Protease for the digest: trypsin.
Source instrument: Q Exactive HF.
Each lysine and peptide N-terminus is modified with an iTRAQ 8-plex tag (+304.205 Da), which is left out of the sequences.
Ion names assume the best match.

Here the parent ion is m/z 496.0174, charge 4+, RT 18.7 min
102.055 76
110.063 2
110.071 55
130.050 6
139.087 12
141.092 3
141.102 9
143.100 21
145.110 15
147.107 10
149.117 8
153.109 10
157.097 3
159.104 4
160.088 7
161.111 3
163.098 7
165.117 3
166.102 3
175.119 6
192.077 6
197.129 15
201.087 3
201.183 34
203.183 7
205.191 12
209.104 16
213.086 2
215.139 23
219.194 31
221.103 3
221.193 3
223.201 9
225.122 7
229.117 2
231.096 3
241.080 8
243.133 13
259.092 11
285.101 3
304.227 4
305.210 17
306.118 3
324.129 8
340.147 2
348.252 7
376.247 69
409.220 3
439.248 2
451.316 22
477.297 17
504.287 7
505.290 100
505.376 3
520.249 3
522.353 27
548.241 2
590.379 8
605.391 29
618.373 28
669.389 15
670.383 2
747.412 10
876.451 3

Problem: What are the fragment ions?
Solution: 102.055 (imm E), 110.071 (imm H), 209.104 (AH internal), 215.139 (EL-CO internal), 225.122 (EL-H2O internal), 229.117 (LD internal), 231.096 (EE-CO internal), 241.080 (EE-H2O internal), 243.133 (EL internal), 259.092 (EE internal), 285.101 (HM[Oxidation] internal), 305.210 (cleaved tag), 324.129 (DAH internal), 348.252 (a1), 376.247 (b1), 439.248 (y5^2+), 451.316 (y1), 477.297 (a2), 505.290 (b2), 522.353 (y2), 590.379 (a3), 605.391 (y3-CH4SO), 618.373 (b3), 669.389 (y3), 747.412 (b4), 876.451 (b5)

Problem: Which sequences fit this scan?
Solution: {"AELEELDAHM[Oxidation]AK": "99%"}